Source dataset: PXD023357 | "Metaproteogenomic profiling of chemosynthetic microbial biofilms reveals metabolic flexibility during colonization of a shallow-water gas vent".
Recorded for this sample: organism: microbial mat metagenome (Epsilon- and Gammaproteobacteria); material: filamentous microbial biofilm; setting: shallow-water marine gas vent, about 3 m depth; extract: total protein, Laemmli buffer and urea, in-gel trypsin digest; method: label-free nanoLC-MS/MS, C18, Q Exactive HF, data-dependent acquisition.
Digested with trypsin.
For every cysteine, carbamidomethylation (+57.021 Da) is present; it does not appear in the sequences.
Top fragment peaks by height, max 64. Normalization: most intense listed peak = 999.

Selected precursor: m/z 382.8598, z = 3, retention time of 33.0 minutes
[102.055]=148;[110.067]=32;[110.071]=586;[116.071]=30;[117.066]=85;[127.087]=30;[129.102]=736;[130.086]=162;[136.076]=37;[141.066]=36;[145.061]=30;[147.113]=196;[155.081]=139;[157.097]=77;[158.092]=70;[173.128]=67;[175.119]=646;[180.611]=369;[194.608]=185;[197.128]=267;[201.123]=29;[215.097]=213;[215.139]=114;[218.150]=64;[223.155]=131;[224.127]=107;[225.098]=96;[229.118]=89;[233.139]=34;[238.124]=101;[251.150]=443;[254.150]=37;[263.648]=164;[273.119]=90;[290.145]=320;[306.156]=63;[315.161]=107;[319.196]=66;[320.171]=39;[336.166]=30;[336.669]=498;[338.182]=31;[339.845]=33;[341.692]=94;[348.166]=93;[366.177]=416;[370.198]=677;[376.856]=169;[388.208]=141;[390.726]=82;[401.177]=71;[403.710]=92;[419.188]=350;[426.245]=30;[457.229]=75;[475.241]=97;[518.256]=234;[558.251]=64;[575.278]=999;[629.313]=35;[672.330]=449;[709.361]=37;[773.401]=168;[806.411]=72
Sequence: HLHSPGVEDR [99%]
Formula: C48H75N17O16; Precursor error: -0.2 ppm; Bond coverage: 8 of 9; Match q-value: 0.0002; Neutral mass: 1145.558 Da
What each peak is: immonium E 102.055 | immonium H 110.071 | int. PG-CO 127.087 | int. GV-CO 129.102 | int. PG 155.081 | int. GV 157.097 | y1-NH3 158.092 | y1 175.119 | b3(2+) 194.608 | a2 223.155 | int. HS 225.098 | b4-H2O(2+) 229.118 | b2-H2O 233.139 | b4(2+) 238.124 | b2 251.150 | int. PGV 254.150 | y2-NH3 273.119 | y2 290.145 | b6-H2O(2+) 306.156 | b6(2+) 315.161 | int. LHS-H2O 320.171 | y6(2+) 336.669 | int. LHS 338.182 | b3-H2O 370.198 | precursor-H2O(3+) 376.856 | b3 388.208 | y3-H2O 401.177 | y3 419.188 | b4-H2O 457.229 | b4 475.241 | y4 518.256 | y5-NH3 558.251 | y5 575.278 | b6 629.313 | y6 672.330